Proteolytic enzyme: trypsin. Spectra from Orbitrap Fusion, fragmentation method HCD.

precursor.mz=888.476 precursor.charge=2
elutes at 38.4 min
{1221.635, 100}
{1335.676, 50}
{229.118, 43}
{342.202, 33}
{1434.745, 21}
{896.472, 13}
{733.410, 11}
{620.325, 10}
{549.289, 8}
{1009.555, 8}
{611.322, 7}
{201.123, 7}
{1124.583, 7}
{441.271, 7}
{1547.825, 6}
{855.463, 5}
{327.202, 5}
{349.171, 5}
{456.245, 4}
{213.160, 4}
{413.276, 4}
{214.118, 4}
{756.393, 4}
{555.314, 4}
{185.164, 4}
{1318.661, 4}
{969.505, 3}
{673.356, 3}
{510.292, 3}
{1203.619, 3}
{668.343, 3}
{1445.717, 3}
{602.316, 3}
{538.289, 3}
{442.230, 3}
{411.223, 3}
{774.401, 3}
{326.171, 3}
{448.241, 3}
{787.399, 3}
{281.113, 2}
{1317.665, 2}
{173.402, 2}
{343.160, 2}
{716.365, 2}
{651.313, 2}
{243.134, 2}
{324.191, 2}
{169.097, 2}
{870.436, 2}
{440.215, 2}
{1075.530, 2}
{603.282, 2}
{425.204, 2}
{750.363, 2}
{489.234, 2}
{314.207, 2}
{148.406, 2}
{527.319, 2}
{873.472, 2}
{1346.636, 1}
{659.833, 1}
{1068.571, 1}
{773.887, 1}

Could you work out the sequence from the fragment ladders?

Precursor m/z 888.476, charge 2+, neutral mass 1774.937 Da.

y fragments, read from the C-terminus, starting with one water and one proton (19.018):
y? 349.171: +330.153 = a gap, left open
y? 448.241: +99.070 = V
y? 549.289: +101.048 = T
y? 620.325: +71.036 = A
y? 733.410: +113.085 = L/I
y? 896.472: +163.062 = Y
y? 1009.555: +113.083 = L/I
y? 1124.583: +115.028 = D
y? 1221.635: +97.052 = P
y? 1335.676: +114.041 = N
y? 1434.745: +99.069 = V
y? 1547.825: +113.080 = L/I
Between the last y ion and the whole peptide (MH+): 228.12 = possibly D + L/I, or E + V (order not shown)

b ladder from the N-terminus, baseline proton = 1.007:
b2 229.118: +228.111 = possibly D + L/I, or E + V, or M + P (order not shown)
b3 342.202: +113.084 = L/I
b4 441.271: +99.069 = V
b5 555.314: +114.043 = N

Reading, N- to C-terminus: [gap 228.111]LVNPDLYLATV[gap 330.153] (unresolved stretches are given as masses). Each L may be isoleucine.

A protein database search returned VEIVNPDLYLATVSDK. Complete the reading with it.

228.111: VE, 228.111 by calculation
330.153: SDK, 330.154 by calculation
Its calculated mass is 1774.935 Da, and the precursor gives 1774.937.

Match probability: 0.99
Interpreted peaks: [(1221.635, "y11"), (1335.676, "y12"), (229.118, "b2"), (342.202, "b3"), (1434.745, "y13"), (896.472, "y8"), (733.410, "y7"), (620.325, "y6"), (549.289, "y5"), (1009.555, "y9"), (611.322, "y11^2"), (201.123, "a2"), (1124.583, "y10"), (441.271, "b4"), (1547.825, "y14"), (327.202, "int IVN"), (349.171, "y3"), (456.245, "int EIVN"), (213.160, "int IV"), (413.276, "a4"), (214.118, "int VN"), (555.314, "b5"), (185.164, "int IV-CO"), (1318.661, "y12-NH3"), (673.356, "int PDLYLA"), (1203.619, "y11-H2O"), (668.343, "y12^2"), (602.316, "y6-H2O"), (538.289, "b5-NH3"), (326.171, "int PDL"), (448.241, "y4"), (1317.665, "y12-H2O"), (243.134, "int EI"), (324.191, "b3-H2O"), (440.215, "int NPDL"), (750.363, "b7-NH3"), (489.234, "int PDLY"), (314.207, "a3"), (527.319, "a5"), (659.833, "y12-NH3^2")]